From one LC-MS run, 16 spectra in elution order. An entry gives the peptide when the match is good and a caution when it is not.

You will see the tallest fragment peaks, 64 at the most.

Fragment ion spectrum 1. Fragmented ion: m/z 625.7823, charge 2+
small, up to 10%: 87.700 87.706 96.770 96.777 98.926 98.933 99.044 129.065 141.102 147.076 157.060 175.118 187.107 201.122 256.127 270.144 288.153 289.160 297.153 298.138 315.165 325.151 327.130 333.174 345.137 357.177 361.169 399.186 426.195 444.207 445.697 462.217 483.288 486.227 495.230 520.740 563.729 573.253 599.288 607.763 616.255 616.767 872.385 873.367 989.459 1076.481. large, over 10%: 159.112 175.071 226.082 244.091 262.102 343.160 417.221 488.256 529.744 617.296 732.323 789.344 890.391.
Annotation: no assignments
Candidate peptides: no reliable match

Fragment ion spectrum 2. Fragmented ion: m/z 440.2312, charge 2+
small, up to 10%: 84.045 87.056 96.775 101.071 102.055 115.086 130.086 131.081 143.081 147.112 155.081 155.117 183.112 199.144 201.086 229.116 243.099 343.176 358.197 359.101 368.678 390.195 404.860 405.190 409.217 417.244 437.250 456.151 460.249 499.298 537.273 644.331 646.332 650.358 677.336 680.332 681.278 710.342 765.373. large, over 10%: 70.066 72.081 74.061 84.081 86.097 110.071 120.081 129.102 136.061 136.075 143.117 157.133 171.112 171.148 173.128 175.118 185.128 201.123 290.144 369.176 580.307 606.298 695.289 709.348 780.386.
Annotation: 72.08 immonium V | 84.05 immonium E-H2O | 86.10 immonium L/I | 102.06 immonium E | 136.08 immonium Y | 143.12 a2+ | 171.11 b2+ | 175.12 y1+ | 201.09 AE internal | 580.31 y4+ | 709.35 y5+ | 780.39 y6+
Candidate peptides:
- VAEQ[Deamidated]YLR (prob. 55%)

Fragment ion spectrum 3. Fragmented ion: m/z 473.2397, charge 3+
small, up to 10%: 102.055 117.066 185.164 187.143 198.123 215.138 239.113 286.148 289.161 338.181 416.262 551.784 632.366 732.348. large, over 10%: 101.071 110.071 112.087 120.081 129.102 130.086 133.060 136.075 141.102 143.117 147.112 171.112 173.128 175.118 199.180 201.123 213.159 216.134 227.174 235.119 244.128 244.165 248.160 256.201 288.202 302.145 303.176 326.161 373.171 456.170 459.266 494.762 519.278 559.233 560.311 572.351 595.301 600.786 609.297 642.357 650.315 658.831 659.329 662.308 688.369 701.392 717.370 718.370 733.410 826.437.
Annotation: 110.07 immonium H | 120.08 immonium F | 129.10 y1-H2O+ | 130.09 y1-NH3+ | 147.11 y1+ | 173.13 a2+ | 201.12 b2+ | 248.16 y2+ | 494.76 y8++ | 551.78 y9++ | 600.79 y10-NH3++ | 609.30 y10++ | 650.32 y11-NH3++ | 658.83 y11++ | 659.33 y11++ 13C
Candidate peptides:
- TVDNH[Carbamidomethyl]VSNVFTK (prob. 65%)

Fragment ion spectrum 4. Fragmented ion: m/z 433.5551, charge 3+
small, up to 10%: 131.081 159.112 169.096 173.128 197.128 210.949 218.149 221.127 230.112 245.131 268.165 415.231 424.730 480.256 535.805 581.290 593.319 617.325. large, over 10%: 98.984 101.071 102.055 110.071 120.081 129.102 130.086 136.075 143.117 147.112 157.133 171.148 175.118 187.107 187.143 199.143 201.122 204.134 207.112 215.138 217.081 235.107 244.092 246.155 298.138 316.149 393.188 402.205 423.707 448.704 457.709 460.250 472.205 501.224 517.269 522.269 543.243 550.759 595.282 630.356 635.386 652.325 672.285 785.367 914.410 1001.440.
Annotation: 102.06 immonium E | 110.07 immonium H | 171.15 a2+ | 175.12 y1+ | 199.14 b2+ | 298.14 VSE-H2O internal | 316.15 VSE internal | 393.19 y6++ | 448.70 y7-H2O++ | 457.71 y7++ | 472.21 y3+ | 501.22 y8++ | 543.24 y4+ | 550.76 y9++ | 672.29 y5+ | 785.37 y6+ | 914.41 y7+ | 1001.44 y8+
Candidate peptides:
- VVVSELEAC[Carbamidomethyl]HR (prob. 99%)
Bond coverage: 8 of 10; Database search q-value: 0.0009; Order not fixed by the main ion series: C9-H10

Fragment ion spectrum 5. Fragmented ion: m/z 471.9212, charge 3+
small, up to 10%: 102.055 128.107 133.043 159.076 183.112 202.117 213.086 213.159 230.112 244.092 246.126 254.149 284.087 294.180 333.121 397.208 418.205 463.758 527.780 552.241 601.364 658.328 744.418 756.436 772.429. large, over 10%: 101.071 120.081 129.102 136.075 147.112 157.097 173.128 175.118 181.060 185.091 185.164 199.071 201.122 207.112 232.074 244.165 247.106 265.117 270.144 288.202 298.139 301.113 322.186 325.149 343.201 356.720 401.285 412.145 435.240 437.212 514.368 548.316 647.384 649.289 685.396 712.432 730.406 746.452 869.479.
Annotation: 102.06 immonium E | 133.04 immonium C(cam) | 173.13 a2+ | 175.12 y1+ | 183.11 b2-H2O+ | 201.12 b2+ | 244.17 a3+ | 254.15 b3-H2O+ | 333.12 TAC[Carbamidomethyl] internal | 343.20 y5++ | 435.24 y7++ | 685.40 y5+ | 772.43 y6+ | 869.48 y7+
Candidate peptides:
- VTAC[Carbamidomethyl]IPSPEK[Carbamidomethyl]VR (prob. 30%)
- VTAC[Carbamidomethyl]IPSPE[Carbamidomethyl]KVR (prob. 10%)
Same sequence; the site is what is uncertain.

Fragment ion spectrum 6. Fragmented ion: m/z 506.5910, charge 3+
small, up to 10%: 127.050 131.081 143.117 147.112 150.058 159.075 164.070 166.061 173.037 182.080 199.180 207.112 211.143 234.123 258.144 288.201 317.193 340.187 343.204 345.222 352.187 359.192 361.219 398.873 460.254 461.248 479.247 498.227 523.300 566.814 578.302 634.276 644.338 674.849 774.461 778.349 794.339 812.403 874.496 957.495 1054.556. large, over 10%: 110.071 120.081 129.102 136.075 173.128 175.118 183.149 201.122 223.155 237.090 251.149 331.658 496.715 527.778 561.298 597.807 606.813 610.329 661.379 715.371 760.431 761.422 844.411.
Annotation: 127.05 b2-H2O+ | 129.10 y1-H2O+ | 147.11 y1+ | 479.25 y8++ | 561.30 y5+ | 715.37 y12++ | 844.41 y7+ | 957.50 y8+
Candidate peptides:
- SGC[Carbamidomethyl]VRIPWTESPK picked at isotope +1 (prob. 50%)
- ISAIC[Carbamidomethyl]GELDVDGLR (prob. 15%)
The fragments do not clearly separate these candidates.

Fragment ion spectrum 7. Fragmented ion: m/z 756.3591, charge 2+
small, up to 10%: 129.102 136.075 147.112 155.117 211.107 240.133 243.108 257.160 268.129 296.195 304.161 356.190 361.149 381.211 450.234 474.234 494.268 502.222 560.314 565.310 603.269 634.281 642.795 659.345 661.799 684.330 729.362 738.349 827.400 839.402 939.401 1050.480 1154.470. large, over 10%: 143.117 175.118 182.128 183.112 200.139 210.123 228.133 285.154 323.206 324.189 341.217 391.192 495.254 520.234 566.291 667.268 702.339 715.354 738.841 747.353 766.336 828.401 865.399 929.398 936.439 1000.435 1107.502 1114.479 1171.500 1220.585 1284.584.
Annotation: no assignments
Candidate peptides: no peptide assigned

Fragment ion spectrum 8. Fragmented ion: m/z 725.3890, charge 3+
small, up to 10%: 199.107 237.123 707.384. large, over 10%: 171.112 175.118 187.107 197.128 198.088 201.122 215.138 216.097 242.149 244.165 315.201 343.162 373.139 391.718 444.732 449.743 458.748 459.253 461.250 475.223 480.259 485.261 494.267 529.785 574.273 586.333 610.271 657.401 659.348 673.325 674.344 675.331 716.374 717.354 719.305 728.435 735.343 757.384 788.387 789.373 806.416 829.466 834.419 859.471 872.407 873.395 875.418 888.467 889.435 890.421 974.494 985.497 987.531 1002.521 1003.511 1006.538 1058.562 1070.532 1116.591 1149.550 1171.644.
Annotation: no assignments
Candidate peptides: unassigned

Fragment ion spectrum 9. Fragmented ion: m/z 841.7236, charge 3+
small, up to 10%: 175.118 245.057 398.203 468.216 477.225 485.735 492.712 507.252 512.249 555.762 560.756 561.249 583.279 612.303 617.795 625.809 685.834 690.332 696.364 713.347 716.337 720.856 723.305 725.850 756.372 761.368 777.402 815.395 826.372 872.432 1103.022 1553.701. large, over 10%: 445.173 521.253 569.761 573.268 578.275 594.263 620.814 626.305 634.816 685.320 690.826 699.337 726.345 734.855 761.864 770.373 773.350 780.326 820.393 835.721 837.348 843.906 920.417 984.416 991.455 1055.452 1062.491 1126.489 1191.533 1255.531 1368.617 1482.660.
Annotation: 175.12 y1+ | 477.23 b9-NH3++ | 485.74 b9++ | 512.25 b10-H2O++ | 521.25 b10++ | 561.25 y5-NH3+ | 569.76 b11-NH3++ | 578.28 y5+ | 625.81 b12-H2O++ | 626.31 b12-NH3++ | 634.82 b12++ | 690.33 b13-H2O++ | 690.83 b13-NH3++ | 699.34 b13++ | 835.72 p-H2O+++ | 1126.49 y11+ | 1255.53 y12+ | 1368.62 y13+ | 1482.66 y14+ | 1553.70 y15+
Candidate peptides:
- MD[Dehydrated]LSKPSTQANLESAFGGESMANR (prob. 10%)
- MDLSKPST[Dehydrated]QANLESAFGGESMANR (prob. 10%)
- MDLS[Dehydrated]KPSTQANLESAFGGESMANR (prob. 5%)
- MDLSKPS[Dehydrated]TQANLESAFGGESMANR (prob. 5%)
Same sequence; the site is what is uncertain.

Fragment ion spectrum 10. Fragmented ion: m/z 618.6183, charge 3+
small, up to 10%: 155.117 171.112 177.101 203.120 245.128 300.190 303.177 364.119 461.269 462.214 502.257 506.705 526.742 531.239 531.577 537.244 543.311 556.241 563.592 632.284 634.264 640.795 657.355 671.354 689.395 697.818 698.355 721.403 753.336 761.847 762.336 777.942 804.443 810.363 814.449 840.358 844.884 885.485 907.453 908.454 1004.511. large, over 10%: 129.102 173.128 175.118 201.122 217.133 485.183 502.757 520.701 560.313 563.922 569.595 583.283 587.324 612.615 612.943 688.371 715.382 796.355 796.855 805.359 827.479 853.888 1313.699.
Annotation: 171.11 AV internal | 175.12 y1+ | 217.13 a2+ | 245.13 b2+ | 303.18 y2+ | 526.74 y9++ | 537.24 y14+++ | 569.60 y15+++ | 583.28 y10++ | 587.32 y5+ | 612.62 p-H2O+++ | 612.94 p-NH3+++ | 632.28 y11-NH3++ | 640.80 y11++ | 697.82 y12++ | 698.36 y6-NH3+ | 715.38 y6+ | 753.34 y13-NH3++ | 761.85 y13++ | 796.36 y14-H2O++ | 796.86 y14-NH3++ | 805.36 y14++ | 814.45 y7+ | 844.88 y15-H2O++ | 853.89 y15++ | 885.49 y8+
Candidate peptides:
- FPSQNDLEAVQGNIQR + a calcium ion in place of two protons (+37.947 Da) (site open) (prob. 90%)

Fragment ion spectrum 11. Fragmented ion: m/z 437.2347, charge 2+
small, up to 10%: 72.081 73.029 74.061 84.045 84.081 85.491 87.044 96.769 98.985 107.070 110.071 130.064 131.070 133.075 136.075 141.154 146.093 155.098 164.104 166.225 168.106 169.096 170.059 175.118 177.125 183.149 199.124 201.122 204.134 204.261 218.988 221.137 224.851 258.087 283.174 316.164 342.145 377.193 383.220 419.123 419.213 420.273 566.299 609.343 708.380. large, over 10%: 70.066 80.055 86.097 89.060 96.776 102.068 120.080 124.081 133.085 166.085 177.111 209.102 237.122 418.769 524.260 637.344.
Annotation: 70.07 immonium P | 86.10 immonium L/I | 110.07 immonium H | 120.08 immonium F | 166.09 y1+ | 209.10 b2+ | 237.12 y2+ | 316.16 PAF internal | 377.19 b4+ | 524.26 b5+ | 637.34 b6+ | 708.38 b7+
Candidate peptides:
- HAPAFLAF (prob. 95%)
Bond coverage: 5 of 7; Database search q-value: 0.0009; Order not fixed by the main ion series: H1-A2, P3-A4

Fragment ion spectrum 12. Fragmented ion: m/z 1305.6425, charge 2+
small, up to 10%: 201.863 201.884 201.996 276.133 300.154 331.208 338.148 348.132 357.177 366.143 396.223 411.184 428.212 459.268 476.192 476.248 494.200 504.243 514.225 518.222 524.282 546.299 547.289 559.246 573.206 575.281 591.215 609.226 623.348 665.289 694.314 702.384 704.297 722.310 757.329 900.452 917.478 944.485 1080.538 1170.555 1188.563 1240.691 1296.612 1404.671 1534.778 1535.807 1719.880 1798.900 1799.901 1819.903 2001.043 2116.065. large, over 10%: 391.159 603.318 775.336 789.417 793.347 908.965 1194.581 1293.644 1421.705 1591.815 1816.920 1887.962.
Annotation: 331.21 y3+ | 459.27 y5+ | 546.30 y6+ | 603.32 y7+ | 702.38 y8+ | 789.42 y9+ | 900.45 y10-NH3+ | 917.48 y10+ | 1080.54 y11+ | 1194.58 y12+ | 1293.64 y13+
Candidate peptides:
- WFQELQPEGVTVNYQSVGSGAGVR picked at isotope +2 (prob. 90%)
Bond coverage: 10 of 23; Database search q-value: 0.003; Order not fixed by the main ion series: W1-T11, G20-A21, G22-R24

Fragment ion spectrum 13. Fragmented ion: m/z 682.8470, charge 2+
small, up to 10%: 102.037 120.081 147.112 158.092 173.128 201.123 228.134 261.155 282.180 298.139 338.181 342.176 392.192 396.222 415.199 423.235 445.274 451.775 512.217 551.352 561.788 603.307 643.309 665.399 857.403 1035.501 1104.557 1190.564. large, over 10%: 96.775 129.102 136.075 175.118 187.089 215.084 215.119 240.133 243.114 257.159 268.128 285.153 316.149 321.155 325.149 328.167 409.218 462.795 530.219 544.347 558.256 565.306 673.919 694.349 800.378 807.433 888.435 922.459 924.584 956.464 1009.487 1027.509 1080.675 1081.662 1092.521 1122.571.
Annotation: no assignments
Candidate peptides: unidentified

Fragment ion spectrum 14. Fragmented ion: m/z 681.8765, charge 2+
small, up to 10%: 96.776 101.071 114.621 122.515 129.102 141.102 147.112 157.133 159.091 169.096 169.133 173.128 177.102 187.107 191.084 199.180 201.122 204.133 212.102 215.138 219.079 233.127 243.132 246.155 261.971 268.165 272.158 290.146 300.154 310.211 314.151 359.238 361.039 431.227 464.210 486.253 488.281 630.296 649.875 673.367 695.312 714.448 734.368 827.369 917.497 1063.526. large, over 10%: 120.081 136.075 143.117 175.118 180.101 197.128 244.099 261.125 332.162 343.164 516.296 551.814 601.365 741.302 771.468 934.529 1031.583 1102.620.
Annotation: no assignments
Candidate peptides: none found

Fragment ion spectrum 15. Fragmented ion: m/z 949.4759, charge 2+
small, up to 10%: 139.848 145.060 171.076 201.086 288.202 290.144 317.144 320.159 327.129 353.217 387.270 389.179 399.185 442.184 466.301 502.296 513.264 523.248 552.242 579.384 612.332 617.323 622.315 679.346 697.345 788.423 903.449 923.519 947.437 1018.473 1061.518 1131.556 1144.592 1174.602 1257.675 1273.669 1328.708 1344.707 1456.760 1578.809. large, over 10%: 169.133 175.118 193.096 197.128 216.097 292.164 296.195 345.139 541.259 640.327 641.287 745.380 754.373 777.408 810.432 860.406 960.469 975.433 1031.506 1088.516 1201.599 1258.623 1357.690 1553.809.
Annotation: no assignments
Candidate peptides: no peptide assigned

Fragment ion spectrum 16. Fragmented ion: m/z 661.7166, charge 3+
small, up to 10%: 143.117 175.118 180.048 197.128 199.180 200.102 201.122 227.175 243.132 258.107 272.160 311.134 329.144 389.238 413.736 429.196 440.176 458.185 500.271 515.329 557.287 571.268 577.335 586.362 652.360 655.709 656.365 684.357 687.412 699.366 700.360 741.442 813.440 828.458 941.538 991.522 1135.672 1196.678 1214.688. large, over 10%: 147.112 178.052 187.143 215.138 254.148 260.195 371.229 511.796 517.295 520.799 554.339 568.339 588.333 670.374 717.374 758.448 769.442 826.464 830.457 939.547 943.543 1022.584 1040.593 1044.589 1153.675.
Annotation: 147.11 y1+ | 187.14 LT-CO internal | 197.13 LT-H2O internal | 199.18 LL-CO internal | 200.10 AQ internal | 215.14 LT internal | 227.18 LL internal | 243.13 LE internal | 254.15 GLT-H2O internal | 258.11 QE internal | 260.20 y2+ | 272.16 GLT internal | 311.13 EAQ-H2O internal | 329.14 EAQ internal | 371.23 y3-H2O+ | 389.24 y3+ | 413.74 b8++ | 429.20 LAED internal | 458.19 EAQE internal | 500.27 y4-NH3+ | 511.80 b10-H2O++ | 517.30 y4+ | 520.80 b10++ | 557.29 b5+ | 568.34 b11-H2O++ | 588.33 y5+ | 652.36 b6-H2O+ | 655.71 p-H2O+++ | 670.37 b6+ | 699.37 y6-H2O+ | 717.37 y6+ | 741.44 a7+ | 769.44 b7+ | 826.46 b8+ | 830.46 y7+ | 939.55 b9+ | 943.54 y8+ | 1022.58 b10-H2O+ | 1040.59 b10+ | 1044.59 y9+ | 1135.67 b11-H2O+ | 1153.68 b11+ | 1196.68 y11-H2O+ | 1214.69 y11+
Candidate peptides:
- KLAEDIVGLTLLEAQELK (prob. 99%)
Bond coverage: 13 of 17; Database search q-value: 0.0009; Order not fixed by the main ion series: K1-D5

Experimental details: Protein digestion was performed with trypsin. Mass spectrometer: Q Exactive. Fragmentation method: HCD.